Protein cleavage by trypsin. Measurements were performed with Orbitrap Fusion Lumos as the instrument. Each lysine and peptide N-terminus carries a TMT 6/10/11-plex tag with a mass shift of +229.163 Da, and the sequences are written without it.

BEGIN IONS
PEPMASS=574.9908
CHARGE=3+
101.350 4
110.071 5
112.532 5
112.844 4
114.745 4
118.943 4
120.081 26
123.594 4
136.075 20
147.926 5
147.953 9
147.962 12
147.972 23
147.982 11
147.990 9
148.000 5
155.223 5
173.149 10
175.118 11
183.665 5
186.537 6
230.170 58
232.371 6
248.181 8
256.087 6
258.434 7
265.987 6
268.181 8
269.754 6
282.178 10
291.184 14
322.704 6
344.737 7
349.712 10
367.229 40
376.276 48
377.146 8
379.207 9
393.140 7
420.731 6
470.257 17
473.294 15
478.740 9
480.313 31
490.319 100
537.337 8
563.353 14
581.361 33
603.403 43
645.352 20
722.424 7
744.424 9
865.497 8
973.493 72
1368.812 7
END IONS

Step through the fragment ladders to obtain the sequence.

With a charge of 3+, the precursor at m/z 574.9908 amounts to 1721.951 Da as a neutral molecule.

y-ion series, C-terminus onward, starting at 19.018 (water plus a proton):
y1 376.276: +357.258 = K(+229.16)
y2 490.319: +114.043 = N
y3 603.403: +113.084 = L/I
y5 865.497: +262.094 = a gap consistent with D + F, or M + M
The last y ion falls 857.46 short of MH+, which corresponds to an unread stretch

b series, N-terminal residue first, counted from a proton (1.007):
b1 367.229: +366.222 = H with the terminal +229.16
b2 480.313: +113.084 = L/I
b3 581.361: +101.048 = T
b4 744.424: +163.063 = Y
b6 973.493: +229.069 = a gap consistent with D + N

Across the two ladders, b 744.424 to the complement of y 865.497: 114.04 = N
Across the two ladders, b 973.493 to the complement of y 865.497: 115.02 = D
Across the two ladders, b 973.493 to the complement of y 603.403: 147.07 = F

HLTYNDFINK is the matched peptide, and its calculated mass is 1721.951 Da. The masses do not tell L from I, so that choice is not read from the ladders.

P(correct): 99%
Peak labels:
376.276 y1 +K
490.319 y2 +N
603.403 y3 +I
865.497 y5 +DF
367.229 b1 +H
480.313 b2 +L
581.361 b3 +T
291.184 b3²⁺
744.424 b4 +Y
973.493 b6 +ND
473.294 y2-NH3
563.353 b3-H2O
282.178 b3-H2O²⁺
420.731 b5-H2O²⁺
478.740 b6-NH3²⁺
377.146 NDF internal
393.140 YND internal
110.071 imm(H)
120.081 imm(F)
136.075 imm(Y)
230.170 whole tag